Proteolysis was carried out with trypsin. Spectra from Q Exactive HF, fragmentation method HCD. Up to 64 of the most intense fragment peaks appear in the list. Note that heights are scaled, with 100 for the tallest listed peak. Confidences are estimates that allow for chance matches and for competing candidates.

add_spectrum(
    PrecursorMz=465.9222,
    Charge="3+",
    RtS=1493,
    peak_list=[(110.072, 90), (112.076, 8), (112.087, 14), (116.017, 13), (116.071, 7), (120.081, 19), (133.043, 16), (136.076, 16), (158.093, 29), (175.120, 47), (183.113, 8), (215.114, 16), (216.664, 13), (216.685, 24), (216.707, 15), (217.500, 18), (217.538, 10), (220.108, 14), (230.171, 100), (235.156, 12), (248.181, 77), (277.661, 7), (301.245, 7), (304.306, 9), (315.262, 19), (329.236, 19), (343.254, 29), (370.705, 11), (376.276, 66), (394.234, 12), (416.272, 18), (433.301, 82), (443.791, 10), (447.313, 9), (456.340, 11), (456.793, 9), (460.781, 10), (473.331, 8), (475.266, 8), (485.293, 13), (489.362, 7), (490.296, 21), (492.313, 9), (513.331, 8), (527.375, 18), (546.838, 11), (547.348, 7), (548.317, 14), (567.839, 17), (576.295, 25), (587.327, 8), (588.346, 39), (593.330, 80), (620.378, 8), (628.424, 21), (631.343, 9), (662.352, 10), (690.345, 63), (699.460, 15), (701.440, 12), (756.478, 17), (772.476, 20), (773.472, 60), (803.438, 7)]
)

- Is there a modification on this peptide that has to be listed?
  Affirmative: a TMT 6/10/11-plex tag on the N-terminus, carbamidomethylation on C3, carbamidomethylation on C6 and a TMT 6/10/11-plex tag on K8.

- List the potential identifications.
  - [TMT6plex]-VSC[Carbamidomethyl]NIC[Carbamidomethyl]GK[TMT6plex]	high, 99%

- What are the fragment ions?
  230.171 cleaved tag, 433.301 y2, 593.330 y3, 376.276 y1, 690.345 b4, 576.295 b3, 329.236 b1, 416.272 b2, 133.043 immonium C(cam), 548.317 a3, 662.352 a4, 803.438 b5, 301.245 a1

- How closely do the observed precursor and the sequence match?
  m/z calculated: 465.9211. Resulting error: +2.3 ppm.